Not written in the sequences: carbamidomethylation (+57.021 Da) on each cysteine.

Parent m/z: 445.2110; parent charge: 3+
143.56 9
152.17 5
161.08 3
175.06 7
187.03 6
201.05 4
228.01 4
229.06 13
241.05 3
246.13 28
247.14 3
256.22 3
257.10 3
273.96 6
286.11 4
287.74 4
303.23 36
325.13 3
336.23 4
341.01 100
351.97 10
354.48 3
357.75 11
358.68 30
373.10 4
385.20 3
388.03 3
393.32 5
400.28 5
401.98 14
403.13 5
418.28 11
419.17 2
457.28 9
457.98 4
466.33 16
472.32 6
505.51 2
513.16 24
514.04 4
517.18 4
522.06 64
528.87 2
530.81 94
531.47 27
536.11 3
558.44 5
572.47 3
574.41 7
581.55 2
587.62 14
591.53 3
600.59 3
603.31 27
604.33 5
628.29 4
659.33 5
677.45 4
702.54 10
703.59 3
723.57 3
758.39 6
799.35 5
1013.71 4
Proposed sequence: CLEENNGVDKR
Match confidence: likely
Next best: CIEENNGVDKR - long shot
I/L variants: identical fragment masses.
Ion assignments for the leading candidate: 175.06 [y1+] | 246.13 [a2+] | 256.22 [b2-H2O+] | 287.74 [y5++] | 303.23 [y2+] | 385.20 [b3-H2O+] | 401.98 [y7++] | 418.28 [y3+] | 419.17 [y3+ M+1] | 457.28 [y8-H2O++] | 466.33 [y8++] | 517.18 [y4+] | 530.81 [y9++] | 574.41 [y5+] | 587.62 [y10++] | 628.29 [b5-H2O+] | 799.35 [b7-H2O+]

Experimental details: The sample was obtained from Bos taurus. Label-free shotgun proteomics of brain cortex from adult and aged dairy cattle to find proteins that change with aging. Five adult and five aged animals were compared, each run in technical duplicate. Recorded for this sample: material: brain cortex; health: healthy; treatment: aged (16-24 years). The digesting enzyme was trypsin. MS/MS on LTQ Orbitrap, fragmentation by CID. Fragment tolerance: 0.5 m/z.